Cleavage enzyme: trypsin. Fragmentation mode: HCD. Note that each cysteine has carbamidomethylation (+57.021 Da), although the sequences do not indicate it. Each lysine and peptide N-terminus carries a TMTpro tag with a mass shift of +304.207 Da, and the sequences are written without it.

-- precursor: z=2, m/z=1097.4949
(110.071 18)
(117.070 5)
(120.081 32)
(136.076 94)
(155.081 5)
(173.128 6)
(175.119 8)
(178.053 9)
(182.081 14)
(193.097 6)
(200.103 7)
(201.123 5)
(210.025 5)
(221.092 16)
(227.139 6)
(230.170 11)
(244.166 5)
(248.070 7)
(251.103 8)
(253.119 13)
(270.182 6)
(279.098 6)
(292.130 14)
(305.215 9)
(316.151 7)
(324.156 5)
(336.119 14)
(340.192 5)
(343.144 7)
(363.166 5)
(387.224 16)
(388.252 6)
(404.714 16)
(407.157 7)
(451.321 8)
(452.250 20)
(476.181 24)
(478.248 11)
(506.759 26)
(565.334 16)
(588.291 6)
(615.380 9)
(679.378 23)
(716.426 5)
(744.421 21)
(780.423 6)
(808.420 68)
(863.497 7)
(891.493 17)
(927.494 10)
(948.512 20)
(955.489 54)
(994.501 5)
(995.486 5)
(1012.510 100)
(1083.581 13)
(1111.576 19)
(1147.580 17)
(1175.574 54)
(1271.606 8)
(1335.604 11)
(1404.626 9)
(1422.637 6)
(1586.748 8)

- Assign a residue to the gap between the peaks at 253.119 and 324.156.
  The interval measures 71.037 and matches alanine (A), residue mass 71.037.

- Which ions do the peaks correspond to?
  182.081: y1 +Y
253.119: y2 +A
324.156: y3 +A
452.250: b1 +M(+15.99)
565.334: b2 +I
679.378: b3 +N
808.420: b4 +E
955.489: b5 +F
1012.510: b6 +G
1175.574: b7 +Y
1335.604: b8 +C
1422.637: b9 +S
363.166: y4-H2O
615.380: b3-CH4SO
744.421: b4-CH4SO
891.493: b5-CH4SO
948.512: b6-CH4SO
994.501: b6-H2O
995.486: b6-NH3
1111.576: b7-CH4SO
1271.606: b8-CH4SO
1404.626: b9-H2O
1586.748: b11-CH4SO
780.423: a4
927.494: a5
1147.580: a7
173.128: int(SL-CO)
193.097: int(GY-CO)
200.103: int(GAA)
201.123: int(SL)
221.092: int(GY)
248.070: int(CS)
251.103: int(DY-CO)
279.098: int(DY)
292.130: int(YGA)
316.151: int(SLD)
336.119: int(DYG)
407.157: int(DYGA)
476.181: int(CSLD)
120.081: F immonium
136.076: Y immonium
305.215: tag ion

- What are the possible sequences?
  1. M(+15.99)INEFGYCSLDYGAAY, probability 99%

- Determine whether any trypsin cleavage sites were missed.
  No.